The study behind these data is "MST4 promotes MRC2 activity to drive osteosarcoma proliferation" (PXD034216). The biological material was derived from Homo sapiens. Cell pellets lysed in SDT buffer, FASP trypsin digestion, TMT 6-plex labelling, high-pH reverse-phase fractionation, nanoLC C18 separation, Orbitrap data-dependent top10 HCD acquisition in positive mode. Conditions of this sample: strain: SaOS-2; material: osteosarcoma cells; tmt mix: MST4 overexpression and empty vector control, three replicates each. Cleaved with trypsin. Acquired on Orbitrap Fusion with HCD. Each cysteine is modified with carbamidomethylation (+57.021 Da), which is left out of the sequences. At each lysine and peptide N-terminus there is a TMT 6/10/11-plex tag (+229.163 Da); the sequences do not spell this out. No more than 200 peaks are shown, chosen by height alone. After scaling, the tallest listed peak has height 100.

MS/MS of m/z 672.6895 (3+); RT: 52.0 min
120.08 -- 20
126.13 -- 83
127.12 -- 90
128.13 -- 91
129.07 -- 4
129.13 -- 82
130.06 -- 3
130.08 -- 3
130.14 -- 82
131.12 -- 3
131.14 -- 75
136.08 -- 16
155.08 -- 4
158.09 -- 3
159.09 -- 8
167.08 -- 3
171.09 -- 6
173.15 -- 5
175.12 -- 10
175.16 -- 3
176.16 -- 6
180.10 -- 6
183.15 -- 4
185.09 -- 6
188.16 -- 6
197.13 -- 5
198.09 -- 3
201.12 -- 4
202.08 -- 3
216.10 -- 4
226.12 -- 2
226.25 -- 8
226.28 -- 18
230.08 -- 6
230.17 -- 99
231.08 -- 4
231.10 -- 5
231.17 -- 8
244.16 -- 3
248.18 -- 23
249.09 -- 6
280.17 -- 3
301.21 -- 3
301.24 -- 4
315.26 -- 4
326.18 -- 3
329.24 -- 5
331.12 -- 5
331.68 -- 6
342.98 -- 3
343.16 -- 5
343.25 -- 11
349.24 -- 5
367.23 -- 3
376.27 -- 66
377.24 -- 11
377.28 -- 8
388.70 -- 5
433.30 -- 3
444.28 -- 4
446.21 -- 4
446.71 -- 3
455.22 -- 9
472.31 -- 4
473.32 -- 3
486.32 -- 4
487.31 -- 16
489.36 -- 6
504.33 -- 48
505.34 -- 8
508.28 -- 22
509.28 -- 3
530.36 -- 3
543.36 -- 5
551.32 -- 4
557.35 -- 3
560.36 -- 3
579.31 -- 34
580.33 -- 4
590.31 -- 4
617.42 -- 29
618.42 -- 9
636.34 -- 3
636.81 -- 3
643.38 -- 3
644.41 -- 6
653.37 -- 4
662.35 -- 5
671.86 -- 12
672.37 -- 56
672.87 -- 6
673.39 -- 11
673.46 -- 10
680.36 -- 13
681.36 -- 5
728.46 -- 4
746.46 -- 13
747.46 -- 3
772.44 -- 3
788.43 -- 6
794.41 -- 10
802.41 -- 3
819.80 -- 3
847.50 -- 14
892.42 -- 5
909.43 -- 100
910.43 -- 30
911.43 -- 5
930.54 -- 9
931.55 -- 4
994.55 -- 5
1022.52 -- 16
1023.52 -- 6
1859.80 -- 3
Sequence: FMATNDLM(+15.99)TELQK, probability 0.99
Modifications: oxidation on M8
Calculated mass: 2015.0473 Da
Precursor error: -0.3 ppm
Explained intensity: 73%
Cleavages seen: 12 of 12
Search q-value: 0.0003
Protein's organism: Homo sapiens
Observed mass: 2015.047 Da
Residues the ladder does not order: none
Fragment matches: imm F 120.08, reporter ion 126.13, reporter ion 127.12, reporter ion 128.13, reporter ion 129.13, reporter ion 130.14, reporter ion 131.14, TN-H2O internal 198.09, ND-CO internal 202.08, TN internal 216.10, ND internal 230.08, cleaved tag 230.17, cleaved tag iso1 231.17, y2-NH3++ 244.16, M(+15.99)T internal 249.09, TND internal 331.12, NDL internal 343.16, a1 349.24, y1 376.27, b1 377.24, y2-H2O 486.32, y2-NH3 487.31, y2 504.33, y2 iso1 505.34, b2 508.28, b2 iso1 509.28, a3 551.32, b3 579.31, y3 617.42, y3 iso1 618.42, b4-H2O 662.35, b4 680.36, b4 iso1 681.36, y4 746.46, y4 iso1 747.46, b5 794.41, y5 847.50, b6 909.43, b6 iso1 910.43, y6-CH4SO 930.54, y6-CH4SO iso1 931.55, y6 994.55, b7 1022.52, b7 iso1 1023.52